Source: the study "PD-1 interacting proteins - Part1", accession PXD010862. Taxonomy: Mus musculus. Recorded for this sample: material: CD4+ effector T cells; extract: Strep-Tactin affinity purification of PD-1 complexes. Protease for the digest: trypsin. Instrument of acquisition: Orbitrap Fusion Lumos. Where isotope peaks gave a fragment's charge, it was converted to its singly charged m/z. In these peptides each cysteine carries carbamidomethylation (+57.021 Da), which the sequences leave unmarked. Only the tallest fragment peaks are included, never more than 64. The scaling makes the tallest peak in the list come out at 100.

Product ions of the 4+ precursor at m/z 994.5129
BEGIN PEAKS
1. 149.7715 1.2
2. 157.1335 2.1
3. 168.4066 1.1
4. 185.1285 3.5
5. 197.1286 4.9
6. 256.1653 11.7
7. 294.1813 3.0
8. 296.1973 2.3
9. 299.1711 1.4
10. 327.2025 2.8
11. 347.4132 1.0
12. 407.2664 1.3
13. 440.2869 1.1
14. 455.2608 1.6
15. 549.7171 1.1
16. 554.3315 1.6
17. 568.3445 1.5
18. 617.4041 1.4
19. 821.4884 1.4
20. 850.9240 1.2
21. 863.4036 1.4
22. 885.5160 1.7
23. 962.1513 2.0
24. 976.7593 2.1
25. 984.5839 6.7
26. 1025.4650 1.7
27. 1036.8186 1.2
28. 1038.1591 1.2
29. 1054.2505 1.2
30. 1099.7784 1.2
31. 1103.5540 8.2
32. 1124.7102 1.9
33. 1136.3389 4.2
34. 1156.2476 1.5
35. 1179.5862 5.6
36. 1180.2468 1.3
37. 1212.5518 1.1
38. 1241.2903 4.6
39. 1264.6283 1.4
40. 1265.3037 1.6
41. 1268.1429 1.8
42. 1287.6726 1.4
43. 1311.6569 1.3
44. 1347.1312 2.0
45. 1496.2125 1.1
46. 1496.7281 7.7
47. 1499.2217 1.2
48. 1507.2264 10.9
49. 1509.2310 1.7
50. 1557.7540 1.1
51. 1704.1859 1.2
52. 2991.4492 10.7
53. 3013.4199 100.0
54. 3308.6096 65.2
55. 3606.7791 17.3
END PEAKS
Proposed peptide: AIAIAAGVPVVPGTDSPISSLHEAHEFSNTYGFPIIFK plus a sodium ion in place of a proton (+21.982 Da), site not determined (confidence 40%)
Observed mass: 3974.022 Da
Peak assignments:
a2: 157.1335
b2: 185.1285
internal VP: 197.1286
b3: 256.1653
y2: 294.1813
internal VPV: 296.1973
internal AAGV: 299.1711
internal AIAA: 327.2025
y3: 407.2664
b5: 440.2869
b7: 568.3445
y5: 617.4041
y7: 821.4884
y37(4+): 976.7593
y28(3+): 1038.1591
y30(3+): 1103.5540
y27(2+): 1507.2264
b30: 2991.4492
y27: 3013.4199
y30: 3308.6096
y34: 3606.7791